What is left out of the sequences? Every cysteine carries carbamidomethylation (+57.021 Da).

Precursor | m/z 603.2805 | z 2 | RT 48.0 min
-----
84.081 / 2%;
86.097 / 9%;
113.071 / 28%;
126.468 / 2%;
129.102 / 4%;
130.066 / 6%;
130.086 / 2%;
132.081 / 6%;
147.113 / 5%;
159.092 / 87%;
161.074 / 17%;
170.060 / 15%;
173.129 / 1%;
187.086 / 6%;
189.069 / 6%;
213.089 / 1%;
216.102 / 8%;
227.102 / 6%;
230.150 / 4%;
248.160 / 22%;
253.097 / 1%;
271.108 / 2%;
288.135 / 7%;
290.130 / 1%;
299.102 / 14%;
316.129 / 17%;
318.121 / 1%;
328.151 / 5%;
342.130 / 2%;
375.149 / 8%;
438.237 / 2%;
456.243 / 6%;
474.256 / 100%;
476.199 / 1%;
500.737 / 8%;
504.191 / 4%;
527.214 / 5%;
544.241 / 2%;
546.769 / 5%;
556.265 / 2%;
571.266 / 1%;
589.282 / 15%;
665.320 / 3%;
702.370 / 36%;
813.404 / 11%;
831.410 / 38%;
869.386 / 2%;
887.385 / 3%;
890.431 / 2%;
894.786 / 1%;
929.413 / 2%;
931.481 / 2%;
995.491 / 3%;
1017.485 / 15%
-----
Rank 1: GMWEIDPETK
Est. probability: 0.99
Close rivals: none
Modifications: none; Molecular formula: C53H80N12O18S; Theoretical neutral mass: 1204.5434 Da; Mass error: +2.5 ppm; Share of listed intensity explained: 78%; Bond coverage: 7 of 9; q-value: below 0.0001; Organism: Sordaria macrospora; Order taken from the database: G1-M2, P7-E8
Peak labels: 84.08 -> imm K-NH3; 86.10 -> imm L/I; 129.10 -> y1-H2O; 130.09 -> y1-NH3; 147.11 -> y1; 159.09 -> imm W; 161.07 -> a2; 189.07 -> b2; 213.09 -> internal-DP; 227.10 -> internal-PE; 230.15 -> y2-H2O; 248.16 -> y2; 288.14 -> internal-WE-CO; 316.13 -> internal-WE; 328.15 -> internal-PET; 342.13 -> internal-DPE; 375.15 -> b3; 456.24 -> y4-H2O; 474.26 -> y4; 476.20 -> a4; 500.74 -> y8-NH3++; 504.19 -> b4; 544.24 -> internal-WEID; 589.28 -> y5; 702.37 -> y6; 813.40 -> y7-H2O; 831.41 -> y7; 1017.49 -> y8

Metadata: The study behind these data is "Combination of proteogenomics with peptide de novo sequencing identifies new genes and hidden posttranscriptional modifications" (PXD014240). organism=Sordaria macrospora. Digestion: trypsin.